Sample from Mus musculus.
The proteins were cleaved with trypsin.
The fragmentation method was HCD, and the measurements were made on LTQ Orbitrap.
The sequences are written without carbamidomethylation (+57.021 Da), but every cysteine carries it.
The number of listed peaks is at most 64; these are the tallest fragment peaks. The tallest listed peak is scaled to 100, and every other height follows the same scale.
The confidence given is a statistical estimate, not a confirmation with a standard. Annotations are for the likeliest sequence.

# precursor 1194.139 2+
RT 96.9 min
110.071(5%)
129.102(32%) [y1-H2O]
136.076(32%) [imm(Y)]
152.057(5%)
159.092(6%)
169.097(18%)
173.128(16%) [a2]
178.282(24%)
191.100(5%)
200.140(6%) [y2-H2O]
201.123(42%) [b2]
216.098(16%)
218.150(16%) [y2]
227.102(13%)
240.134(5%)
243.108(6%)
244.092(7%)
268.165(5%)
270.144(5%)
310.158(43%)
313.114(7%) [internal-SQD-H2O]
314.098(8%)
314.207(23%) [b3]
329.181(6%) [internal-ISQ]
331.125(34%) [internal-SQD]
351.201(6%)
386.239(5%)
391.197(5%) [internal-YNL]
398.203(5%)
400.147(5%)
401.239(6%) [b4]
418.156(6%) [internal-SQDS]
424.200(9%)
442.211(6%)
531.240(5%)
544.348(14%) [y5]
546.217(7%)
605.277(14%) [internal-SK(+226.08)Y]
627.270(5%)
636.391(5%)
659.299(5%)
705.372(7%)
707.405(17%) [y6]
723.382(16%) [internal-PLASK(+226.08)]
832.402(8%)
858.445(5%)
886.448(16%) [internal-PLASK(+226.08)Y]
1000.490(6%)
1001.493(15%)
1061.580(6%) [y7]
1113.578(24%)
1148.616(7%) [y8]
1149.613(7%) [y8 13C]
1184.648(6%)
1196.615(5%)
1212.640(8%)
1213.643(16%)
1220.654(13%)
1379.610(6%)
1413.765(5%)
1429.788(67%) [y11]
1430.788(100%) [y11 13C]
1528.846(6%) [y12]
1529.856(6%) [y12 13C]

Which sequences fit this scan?
SLISQDSQVPLASK(+226.08)YNLVAK
Probability: 0.90

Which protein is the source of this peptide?
Inner centromere protein (Incenp, Q9WU62), residues 284 to 303.

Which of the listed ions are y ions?
y2, y5, y6, y7, y8, y11 and y12.